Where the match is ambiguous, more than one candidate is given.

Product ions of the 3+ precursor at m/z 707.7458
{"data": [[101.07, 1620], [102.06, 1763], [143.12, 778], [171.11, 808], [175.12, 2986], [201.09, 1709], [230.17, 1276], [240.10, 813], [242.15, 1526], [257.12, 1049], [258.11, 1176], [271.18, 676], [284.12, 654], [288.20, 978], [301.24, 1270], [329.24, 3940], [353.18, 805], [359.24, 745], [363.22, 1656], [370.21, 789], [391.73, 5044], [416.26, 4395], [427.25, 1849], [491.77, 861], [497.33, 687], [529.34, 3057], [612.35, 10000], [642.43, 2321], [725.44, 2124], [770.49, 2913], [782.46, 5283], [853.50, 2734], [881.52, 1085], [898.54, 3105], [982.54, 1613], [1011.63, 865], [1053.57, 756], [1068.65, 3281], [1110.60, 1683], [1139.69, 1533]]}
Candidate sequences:
1) [TMT6plex]-VPADLGAEAGLQQLLGALR (confident)
Molecular formula: C91[13C]4H162N25[15N]O28; Monoisotopic mass: 2120.2156 Da; Precursor mass error: -0.0 ppm; Explained intensity: 88%; Cleavages seen: 17 of 18; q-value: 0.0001; Source protein: Sepiapterin reductase (SPR, P35270); Residues: 66-84; Observed mass: 2120.216 Da
Peak annotations:
612.35: b4
782.46: b6
416.26: y4
329.24: b1
1068.65: y10
898.54: y8
529.34: y5
175.12: y1
770.49: y7
853.50: b7
642.43: y6
725.44: b5
102.06: Imm-E
201.09: internal AE
1110.60: b10
101.07: Imm-Q
982.54: b8
1139.69: y11
242.15: internal LQ
230.17: intact tag
301.24: a1
258.11: internal GAE
881.52: y8-17
257.12: internal QQ
288.20: y2
1011.63: y9
240.10: internal GAE-18
171.11: internal LG
370.21: internal LQQ
143.12: internal LG-28
1053.57: b9
359.24: y3
497.33: b3
271.18: y2-17
284.12: internal PAD

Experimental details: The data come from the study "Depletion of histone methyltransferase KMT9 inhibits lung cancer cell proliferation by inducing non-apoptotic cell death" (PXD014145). Source species: Homo sapiens. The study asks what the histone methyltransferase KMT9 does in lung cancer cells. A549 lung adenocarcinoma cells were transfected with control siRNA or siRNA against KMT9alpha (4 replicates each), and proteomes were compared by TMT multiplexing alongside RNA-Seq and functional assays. Protease used: trypsin. For these measurements the instrument was Q Exactive and fragmentation was done by HCD.